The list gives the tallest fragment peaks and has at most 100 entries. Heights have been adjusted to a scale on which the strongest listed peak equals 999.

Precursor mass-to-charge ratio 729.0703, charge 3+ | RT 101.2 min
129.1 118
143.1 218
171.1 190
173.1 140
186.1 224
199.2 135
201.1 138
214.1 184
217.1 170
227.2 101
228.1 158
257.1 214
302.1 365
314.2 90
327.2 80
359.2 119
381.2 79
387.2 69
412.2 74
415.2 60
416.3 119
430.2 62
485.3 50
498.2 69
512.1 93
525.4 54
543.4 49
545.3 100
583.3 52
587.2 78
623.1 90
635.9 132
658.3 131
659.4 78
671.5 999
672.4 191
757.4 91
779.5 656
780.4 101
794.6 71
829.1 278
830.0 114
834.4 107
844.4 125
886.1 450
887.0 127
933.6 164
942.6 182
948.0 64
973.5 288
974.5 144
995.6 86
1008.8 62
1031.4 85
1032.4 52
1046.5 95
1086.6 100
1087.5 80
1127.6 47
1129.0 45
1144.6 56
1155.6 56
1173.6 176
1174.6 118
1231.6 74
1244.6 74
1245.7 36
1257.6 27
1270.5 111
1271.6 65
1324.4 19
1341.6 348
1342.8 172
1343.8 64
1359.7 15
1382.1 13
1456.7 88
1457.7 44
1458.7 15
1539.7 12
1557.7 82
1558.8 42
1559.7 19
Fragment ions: 416.3 y3, 545.3 y4, 658.3 y5, 757.4 y6, 844.4 y7, 973.5 y8, 1086.6 y9, 1173.6 y10, 587.2 y10²⁺, 1244.6 y11, 623.1 y11²⁺, 1456.7 y13, 1557.7 y14, 779.5 y14²⁺, 829.1 y15²⁺, 886.1 y16²⁺, 942.6 y17²⁺, 171.1 b2, 302.1 b3, 415.2 b4, 1155.6 y10-H2O, 933.6 y17-H2O²⁺, 512.1 b5-NH3, 143.1 a2, 387.2 a4, 671.5 y12²⁺ or b13²⁺, 1341.6 b13 or y12, 974.5 y8 M+1, 1087.5 y9 M+1, 1174.6 y10 M+1, 1245.7 y11 M+1, 1457.7 y13 M+1, 1558.8 y14 M+1
Rank 1: GLMLNVTDPASIESVLEKIR
Est. probability: 0.99
PTMs: none
Molecular formula: C95H165N25O31S
Precursor mass error: +3.0 ppm
Backbone bonds with an ion: 15 of 19
Neutral mass: 2184.189 Da
Residues the ladder does not order: G1-L2, D8-P9, K18-R20

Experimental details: Proteins were subjected to digestion with trypsin. Run on Orbitrap Fusion, fragmented with HCD. Fragment m/z values are accurate only to about 0.5.